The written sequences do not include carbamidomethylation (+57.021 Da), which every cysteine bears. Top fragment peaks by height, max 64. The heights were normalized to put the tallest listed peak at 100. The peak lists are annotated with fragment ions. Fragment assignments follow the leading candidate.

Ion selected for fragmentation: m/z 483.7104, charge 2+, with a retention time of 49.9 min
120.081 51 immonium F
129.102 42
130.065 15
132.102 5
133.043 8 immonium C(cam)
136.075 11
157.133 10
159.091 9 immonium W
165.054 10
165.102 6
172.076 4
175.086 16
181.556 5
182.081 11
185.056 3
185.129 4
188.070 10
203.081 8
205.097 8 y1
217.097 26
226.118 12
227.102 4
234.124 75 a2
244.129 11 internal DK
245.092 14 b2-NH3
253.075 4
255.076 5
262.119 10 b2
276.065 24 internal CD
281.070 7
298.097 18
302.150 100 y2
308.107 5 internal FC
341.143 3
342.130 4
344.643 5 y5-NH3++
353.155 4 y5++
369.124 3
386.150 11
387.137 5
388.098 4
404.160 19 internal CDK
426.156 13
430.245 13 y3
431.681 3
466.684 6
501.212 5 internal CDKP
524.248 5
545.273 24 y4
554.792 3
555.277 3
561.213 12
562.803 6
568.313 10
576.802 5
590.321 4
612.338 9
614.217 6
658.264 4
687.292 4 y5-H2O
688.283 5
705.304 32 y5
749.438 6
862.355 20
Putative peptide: NFCDKPW
Probability correct: 0.99
Modifications: only the fixed ones
Molecular formula: C44H59N11O12S
Calculated monoisotopic mass: 965.4065 Da
Share of listed intensity explained: 52%
Cleavages seen: 5 of 6
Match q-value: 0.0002
Precursor neutral mass: 965.406 Da
Order taken from the database: N1-F2

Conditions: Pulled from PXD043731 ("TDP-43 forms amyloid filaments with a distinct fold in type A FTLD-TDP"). The biological source of the sample is Homo sapiens. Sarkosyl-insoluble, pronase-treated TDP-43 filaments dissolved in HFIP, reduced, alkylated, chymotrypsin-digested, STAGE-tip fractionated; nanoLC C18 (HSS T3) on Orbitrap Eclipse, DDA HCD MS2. Peptides were generated by digestion with chymotrypsin. MS instrument: Orbitrap Eclipse | fragmentation: HCD.